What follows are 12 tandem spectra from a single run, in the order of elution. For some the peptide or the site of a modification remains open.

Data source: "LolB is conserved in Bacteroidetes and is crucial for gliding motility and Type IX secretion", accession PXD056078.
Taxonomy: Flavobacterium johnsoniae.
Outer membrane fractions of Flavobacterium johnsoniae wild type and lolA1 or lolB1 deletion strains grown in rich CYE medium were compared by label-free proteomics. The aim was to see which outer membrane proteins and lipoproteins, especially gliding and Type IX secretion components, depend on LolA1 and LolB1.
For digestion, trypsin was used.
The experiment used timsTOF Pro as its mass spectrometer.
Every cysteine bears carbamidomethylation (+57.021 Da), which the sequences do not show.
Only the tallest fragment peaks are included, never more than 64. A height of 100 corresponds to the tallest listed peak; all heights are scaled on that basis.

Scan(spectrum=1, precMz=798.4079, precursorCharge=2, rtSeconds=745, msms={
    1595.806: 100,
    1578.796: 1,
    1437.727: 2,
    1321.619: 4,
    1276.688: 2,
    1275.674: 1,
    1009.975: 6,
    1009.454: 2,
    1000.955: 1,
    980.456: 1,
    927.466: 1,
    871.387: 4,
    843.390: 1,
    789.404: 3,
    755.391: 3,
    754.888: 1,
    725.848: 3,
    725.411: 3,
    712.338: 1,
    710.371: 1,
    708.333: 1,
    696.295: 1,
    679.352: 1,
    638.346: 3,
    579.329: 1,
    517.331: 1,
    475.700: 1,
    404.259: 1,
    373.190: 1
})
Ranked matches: {"SAYKEEYHALEKK": "90%"}
Formula: C72H110N18O23 | Cleavages seen: 6 of 12 | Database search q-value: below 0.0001 | Measured neutral mass: 1594.801 Da | Order not fixed by the main ion series: Y3-E6, H8-A9, L10-E11
Labelled peaks:
| m/z | ion |
|---|---|
| 517.331 | y4 |
| 708.333 | b6 |
| 710.371 | y11-H2O^2+ |
| 754.888 | y12^2+ |
| 789.404 | prec-H2O^2+ |
| 843.390 | a7 |
| 871.387 | b7 |
| 1321.619 | b11 |
| 1437.727 | y11 |
| 1595.806 | prec |

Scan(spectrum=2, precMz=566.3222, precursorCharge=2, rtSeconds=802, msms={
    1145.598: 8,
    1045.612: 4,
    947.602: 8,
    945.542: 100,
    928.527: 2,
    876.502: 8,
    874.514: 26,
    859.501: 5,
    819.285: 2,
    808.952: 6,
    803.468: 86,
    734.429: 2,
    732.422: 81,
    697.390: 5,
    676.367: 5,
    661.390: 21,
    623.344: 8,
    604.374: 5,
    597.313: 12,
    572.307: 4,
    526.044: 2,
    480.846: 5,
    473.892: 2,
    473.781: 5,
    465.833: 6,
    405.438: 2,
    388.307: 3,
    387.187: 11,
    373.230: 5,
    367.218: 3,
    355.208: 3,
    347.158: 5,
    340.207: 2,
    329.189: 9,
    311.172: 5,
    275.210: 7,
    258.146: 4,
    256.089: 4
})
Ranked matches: {"SVAAAAGSEIKK": "99%"}
Formula: C48H86N14O17 | Cleavages seen: 7 of 11 | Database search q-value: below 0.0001 | Measured neutral mass: 1130.630 Da | Order not fixed by the main ion series: S1-V2, S8-I10
Labelled peaks:
| m/z | ion |
|---|---|
| 258.146 | b3 |
| 275.210 | y2 |
| 311.172 | b4-H2O |
| 329.189 | b4 |
| 387.187 | internal-GSEI |
| 597.313 | b8-H2O |
| 604.374 | y5 |
| 661.390 | y6 |
| 732.422 | y7 |
| 803.468 | y8 |
| 874.514 | y9 |
| 928.527 | y10-NH3 |
| 945.542 | y10 |

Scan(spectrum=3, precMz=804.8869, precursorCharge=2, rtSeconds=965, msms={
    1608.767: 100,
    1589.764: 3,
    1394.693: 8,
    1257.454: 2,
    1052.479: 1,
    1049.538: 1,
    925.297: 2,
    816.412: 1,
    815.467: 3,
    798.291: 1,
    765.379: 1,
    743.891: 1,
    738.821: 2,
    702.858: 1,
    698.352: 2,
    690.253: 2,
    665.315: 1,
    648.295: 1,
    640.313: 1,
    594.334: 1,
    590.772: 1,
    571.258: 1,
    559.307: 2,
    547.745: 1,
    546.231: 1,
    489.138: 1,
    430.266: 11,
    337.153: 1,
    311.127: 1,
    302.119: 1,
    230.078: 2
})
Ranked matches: {"VDNACFSQKEPVSK": "90%"}
Formula: C68H109N19O24S | Cleavages seen: 4 of 13 | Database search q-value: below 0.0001 | Measured neutral mass: 1607.759 Da | Order not fixed by the main ion series: V1-D2, N3-S7, Q8-K9, P11-K14
Labelled peaks:
| m/z | ion |
|---|---|
| 430.266 | y4 |
| 559.307 | y5 |
| 690.253 | b6-NH3 |
| 815.467 | y7 |
| 1394.693 | y12 |
| 1608.767 | prec |

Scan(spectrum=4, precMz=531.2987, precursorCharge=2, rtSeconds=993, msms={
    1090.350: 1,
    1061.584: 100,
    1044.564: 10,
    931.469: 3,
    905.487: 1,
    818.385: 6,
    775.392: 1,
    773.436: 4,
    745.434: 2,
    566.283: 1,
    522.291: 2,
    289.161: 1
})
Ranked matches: {"ILNRFENR": "60%"}
Measured neutral mass: 1060.583 Da
Labelled peaks:
| m/z | ion |
|---|---|
| 289.161 | y2 |
| 522.291 | prec-H2O^2+ |
| 745.434 | a6 |
| 773.436 | b6 |
| 818.385 | y6-NH3 |
| 931.469 | y7-NH3 |
| 1061.584 | prec |

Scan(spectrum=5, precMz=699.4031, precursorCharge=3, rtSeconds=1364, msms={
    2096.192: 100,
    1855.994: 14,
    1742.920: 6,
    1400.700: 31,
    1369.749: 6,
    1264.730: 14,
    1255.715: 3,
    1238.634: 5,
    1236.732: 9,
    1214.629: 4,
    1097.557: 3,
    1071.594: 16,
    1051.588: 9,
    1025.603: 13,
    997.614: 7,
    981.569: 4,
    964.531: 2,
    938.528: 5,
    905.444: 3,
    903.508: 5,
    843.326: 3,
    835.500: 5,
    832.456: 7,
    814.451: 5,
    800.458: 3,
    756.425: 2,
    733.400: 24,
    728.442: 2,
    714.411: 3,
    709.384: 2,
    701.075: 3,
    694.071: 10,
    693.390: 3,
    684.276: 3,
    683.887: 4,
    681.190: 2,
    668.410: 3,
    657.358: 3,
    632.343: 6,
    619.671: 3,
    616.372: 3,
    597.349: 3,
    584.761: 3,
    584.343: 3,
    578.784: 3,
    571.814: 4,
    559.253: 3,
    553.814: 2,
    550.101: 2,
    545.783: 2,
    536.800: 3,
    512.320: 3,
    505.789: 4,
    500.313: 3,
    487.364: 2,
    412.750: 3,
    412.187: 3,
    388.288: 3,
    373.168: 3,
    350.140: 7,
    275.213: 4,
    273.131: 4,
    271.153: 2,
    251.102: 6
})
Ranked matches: {"GLLGKSVGEIAEITVPNGTLK": "90%"}
Formula: C93H162N24O30 | Cleavages seen: 5 of 20 | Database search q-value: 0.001 | Measured neutral mass: 2095.187 Da | Order not fixed by the main ion series: G1-K5, S6-E9, E12-T14, V15-K21
Labelled peaks:
| m/z | ion |
|---|---|
| 571.814 | y11^2+ |
| 683.887 | y13-H2O^2+ |
| 693.390 | prec-H2O^3+ |
| 728.442 | y7 |
| 814.451 | y16^2+ |
| 1025.603 | b11 |
| 1071.594 | y10 |
| 1255.715 | y12 |
| 2096.192 | prec |

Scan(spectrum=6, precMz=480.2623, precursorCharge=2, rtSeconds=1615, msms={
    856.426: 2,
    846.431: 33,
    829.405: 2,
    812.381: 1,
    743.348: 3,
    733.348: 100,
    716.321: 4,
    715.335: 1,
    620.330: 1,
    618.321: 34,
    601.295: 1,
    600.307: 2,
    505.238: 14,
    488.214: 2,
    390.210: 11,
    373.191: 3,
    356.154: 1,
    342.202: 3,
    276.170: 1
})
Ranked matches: {"ILDSDQLR": "90%"}
Formula: C40H70N12O15 | Cleavages seen: 3 of 7 | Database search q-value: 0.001 | Measured neutral mass: 958.510 Da | Order not fixed by the main ion series: S4-R8
Labelled peaks:
| m/z | ion |
|---|---|
| 342.202 | b3 |
| 600.307 | y5-H2O |
| 601.295 | y5-NH3 |
| 618.321 | y5 |
| 715.335 | y6-H2O |
| 716.321 | y6-NH3 |
| 733.348 | y6 |
| 829.405 | y7-NH3 |
| 846.431 | y7 |

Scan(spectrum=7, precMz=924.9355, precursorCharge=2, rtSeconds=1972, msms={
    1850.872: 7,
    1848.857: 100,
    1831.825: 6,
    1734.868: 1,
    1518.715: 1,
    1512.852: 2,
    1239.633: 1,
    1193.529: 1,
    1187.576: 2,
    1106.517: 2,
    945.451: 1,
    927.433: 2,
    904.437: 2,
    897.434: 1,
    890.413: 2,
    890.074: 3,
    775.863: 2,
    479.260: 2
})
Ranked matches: {"LADNKNSAMFYDFNAK": "90%"}
Formula: C82H121N21O26S | Cleavages seen: 4 of 15 | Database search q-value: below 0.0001 | Measured neutral mass: 1847.856 Da | Order not fixed by the main ion series: L1-N6, A8-M9, F10-D12, F13-K16
Labelled peaks:
| m/z | ion |
|---|---|
| 479.260 | y4 |
| 904.437 | y7 |
| 927.433 | b9-H2O |
| 945.451 | b9 |
| 1106.517 | y9 |
| 1193.529 | y10 |
| 1848.857 | prec |

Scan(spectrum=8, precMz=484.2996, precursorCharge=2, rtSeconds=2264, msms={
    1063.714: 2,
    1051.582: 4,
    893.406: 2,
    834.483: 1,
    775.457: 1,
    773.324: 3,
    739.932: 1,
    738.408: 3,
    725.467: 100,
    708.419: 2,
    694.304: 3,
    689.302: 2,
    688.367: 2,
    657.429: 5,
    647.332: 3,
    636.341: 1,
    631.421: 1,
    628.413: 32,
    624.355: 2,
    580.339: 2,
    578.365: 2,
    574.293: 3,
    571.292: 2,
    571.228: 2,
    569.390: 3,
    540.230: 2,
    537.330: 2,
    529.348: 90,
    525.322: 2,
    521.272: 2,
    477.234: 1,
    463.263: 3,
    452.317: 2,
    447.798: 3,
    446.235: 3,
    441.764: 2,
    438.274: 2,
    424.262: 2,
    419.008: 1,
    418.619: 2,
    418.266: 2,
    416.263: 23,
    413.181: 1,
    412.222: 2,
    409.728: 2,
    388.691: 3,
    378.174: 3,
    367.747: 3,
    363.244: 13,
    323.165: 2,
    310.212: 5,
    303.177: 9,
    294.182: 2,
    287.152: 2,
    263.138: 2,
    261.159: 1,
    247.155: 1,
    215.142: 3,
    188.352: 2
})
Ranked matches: {"EIPVLIGAR": "99%"}
Formula: C44H78N12O12 | Cleavages seen: 5 of 8 | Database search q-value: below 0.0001 | Measured neutral mass: 966.585 Da | Order not fixed by the main ion series: E1-I2, G7-R9
Labelled peaks:
| m/z | ion |
|---|---|
| 215.142 | a2 |
| 303.177 | y3 |
| 310.212 | internal-IPV |
| 363.244 | y7^2+ |
| 416.263 | y4 |
| 529.348 | y5 |
| 628.413 | y6 |
| 725.467 | y7 |
| 775.457 | b8-H2O |

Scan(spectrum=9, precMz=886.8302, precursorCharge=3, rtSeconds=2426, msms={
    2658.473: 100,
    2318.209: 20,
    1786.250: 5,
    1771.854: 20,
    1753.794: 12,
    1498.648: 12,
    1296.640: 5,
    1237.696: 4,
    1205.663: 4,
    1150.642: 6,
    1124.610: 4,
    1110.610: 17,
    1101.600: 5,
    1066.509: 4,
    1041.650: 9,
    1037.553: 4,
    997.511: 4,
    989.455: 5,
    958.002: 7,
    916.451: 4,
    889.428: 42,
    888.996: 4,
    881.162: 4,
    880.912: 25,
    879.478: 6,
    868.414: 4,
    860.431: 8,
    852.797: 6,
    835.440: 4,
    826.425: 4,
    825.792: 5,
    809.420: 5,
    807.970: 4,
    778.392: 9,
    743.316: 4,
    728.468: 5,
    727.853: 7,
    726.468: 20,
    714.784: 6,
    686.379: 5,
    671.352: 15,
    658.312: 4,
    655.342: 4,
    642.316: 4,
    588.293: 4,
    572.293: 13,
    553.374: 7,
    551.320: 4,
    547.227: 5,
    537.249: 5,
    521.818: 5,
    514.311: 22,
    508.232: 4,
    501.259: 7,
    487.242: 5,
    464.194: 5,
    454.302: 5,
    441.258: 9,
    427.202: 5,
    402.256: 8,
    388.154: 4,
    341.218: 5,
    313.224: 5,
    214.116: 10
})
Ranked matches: {"IAGVVIQNYSDKLSETTIVLPNKR": "90%"}
Formula: C118H200N32O37 | Cleavages seen: 6 of 23 | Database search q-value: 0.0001 | Measured neutral mass: 2657.469 Da | Order not fixed by the main ion series: I1-A2, G3-V4, V5-I6, Q7-E15, T16-I18, V19-L20, P21-R24
Labelled peaks:
| m/z | ion |
|---|---|
| 313.224 | a4 |
| 341.218 | b4 |
| 514.311 | y4 |
| 553.374 | b6 |
| 726.468 | y6 |
| 809.420 | b15^2+ |
| 881.162 | prec-NH3^3+ |
| 958.002 | b18-H2O^2+ |
| 1041.650 | y9 |
| 1101.600 | y19-NH3^2+ |
| 1150.642 | y20-H2O^2+ |
| 1237.696 | y22^2+ |

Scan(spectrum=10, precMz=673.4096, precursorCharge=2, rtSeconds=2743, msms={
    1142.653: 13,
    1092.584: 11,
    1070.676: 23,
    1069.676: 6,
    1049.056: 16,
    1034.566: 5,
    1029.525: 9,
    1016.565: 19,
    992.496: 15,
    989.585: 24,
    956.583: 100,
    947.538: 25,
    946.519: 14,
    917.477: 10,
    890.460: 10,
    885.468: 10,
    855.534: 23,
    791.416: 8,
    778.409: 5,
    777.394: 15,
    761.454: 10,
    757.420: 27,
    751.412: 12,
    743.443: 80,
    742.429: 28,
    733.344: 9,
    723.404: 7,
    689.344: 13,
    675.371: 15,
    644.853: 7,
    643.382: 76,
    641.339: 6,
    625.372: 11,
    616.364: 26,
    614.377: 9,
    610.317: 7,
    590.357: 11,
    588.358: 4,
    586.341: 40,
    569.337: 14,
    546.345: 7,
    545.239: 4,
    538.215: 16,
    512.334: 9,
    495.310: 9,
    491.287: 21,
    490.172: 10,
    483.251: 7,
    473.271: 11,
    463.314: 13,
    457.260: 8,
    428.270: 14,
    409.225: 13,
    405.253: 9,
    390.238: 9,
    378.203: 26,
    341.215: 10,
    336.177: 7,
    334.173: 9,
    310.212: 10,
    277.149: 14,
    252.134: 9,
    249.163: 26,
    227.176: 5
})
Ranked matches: {"YLITIVGPTAIGK": "90%"}
Formula: C64H108N14O17 | Cleavages seen: 4 of 12 | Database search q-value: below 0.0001 | Measured neutral mass: 1344.805 Da | Order not fixed by the main ion series: Y1-L2, I5-V6, G7-K13
Labelled peaks:
| m/z | ion |
|---|---|
| 249.163 | a2 |
| 390.238 | b3 |
| 428.270 | y9^2+ |
| 473.271 | b4-H2O |
| 491.287 | b4 |
| 569.337 | y6-NH3 |
| 625.372 | y7-H2O |
| 643.382 | y7 |
| 855.534 | y9 |
| 956.583 | y10 |
| 1069.676 | y11 |

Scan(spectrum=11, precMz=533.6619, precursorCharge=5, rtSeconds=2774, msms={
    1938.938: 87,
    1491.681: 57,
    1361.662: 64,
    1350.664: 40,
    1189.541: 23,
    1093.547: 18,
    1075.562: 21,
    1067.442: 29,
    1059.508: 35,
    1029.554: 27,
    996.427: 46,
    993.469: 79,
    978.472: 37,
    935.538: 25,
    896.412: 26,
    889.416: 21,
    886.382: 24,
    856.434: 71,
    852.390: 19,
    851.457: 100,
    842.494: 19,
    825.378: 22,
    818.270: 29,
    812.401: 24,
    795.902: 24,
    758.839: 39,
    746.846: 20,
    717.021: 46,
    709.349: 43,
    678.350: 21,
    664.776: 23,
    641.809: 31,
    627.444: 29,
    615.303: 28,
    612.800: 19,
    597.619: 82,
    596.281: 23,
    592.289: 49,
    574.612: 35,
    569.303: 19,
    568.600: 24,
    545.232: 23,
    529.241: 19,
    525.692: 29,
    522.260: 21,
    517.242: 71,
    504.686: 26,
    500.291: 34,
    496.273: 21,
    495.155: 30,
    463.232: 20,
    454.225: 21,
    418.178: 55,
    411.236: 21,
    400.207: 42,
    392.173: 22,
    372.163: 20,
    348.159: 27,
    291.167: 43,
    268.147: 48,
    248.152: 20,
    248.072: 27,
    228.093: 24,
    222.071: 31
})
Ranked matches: {"VVSCAPLFAEVMHMVHHNNSISGK": "90%"}
Formula: C115H182N34O33S3 | Cleavages seen: 7 of 23 | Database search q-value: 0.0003 | Measured neutral mass: 2663.273 Da | Order not fixed by the main ion series: V1-A5, P6-F8, A9-V11, H13-V15, H17-I21, S22-K24
Labelled peaks:
| m/z | ion |
|---|---|
| 291.167 | y3 |
| 418.178 | internal-VSCA |
| 454.225 | y12^3+ |
| 517.242 | b5 |
| 596.281 | b6-H2O |
| 597.619 | y16^3+ |
| 856.434 | y8 |
| 993.469 | y9 |
| 1491.681 | y13 |

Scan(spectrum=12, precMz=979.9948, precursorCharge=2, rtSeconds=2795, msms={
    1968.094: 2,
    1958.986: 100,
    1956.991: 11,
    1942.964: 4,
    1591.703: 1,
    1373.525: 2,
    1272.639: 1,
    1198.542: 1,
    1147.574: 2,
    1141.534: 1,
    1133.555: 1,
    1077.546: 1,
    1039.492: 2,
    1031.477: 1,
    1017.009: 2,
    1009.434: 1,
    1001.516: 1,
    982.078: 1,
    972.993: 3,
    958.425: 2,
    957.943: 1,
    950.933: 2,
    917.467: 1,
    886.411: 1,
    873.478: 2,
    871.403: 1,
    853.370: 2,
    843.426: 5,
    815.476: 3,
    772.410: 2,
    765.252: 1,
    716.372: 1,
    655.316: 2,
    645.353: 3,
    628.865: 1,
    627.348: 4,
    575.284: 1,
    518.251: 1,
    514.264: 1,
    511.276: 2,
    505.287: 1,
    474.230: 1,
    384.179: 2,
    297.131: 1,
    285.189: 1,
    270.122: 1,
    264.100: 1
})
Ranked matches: {"LPSFSIGLDADAPDNISAR": "90%"}
Formula: C85H135N23O30 | Cleavages seen: 5 of 18 | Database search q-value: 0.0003 | Measured neutral mass: 1957.975 Da | Order not fixed by the main ion series: L1-I6, G7-L8, D9-A10, P13-R19
Labelled peaks:
| m/z | ion |
|---|---|
| 514.264 | b5-H2O |
| 627.348 | b6-H2O |
| 645.353 | b6 |
| 772.410 | y7 |
| 815.476 | b8 |
| 843.426 | y8 |
| 1001.516 | b10 |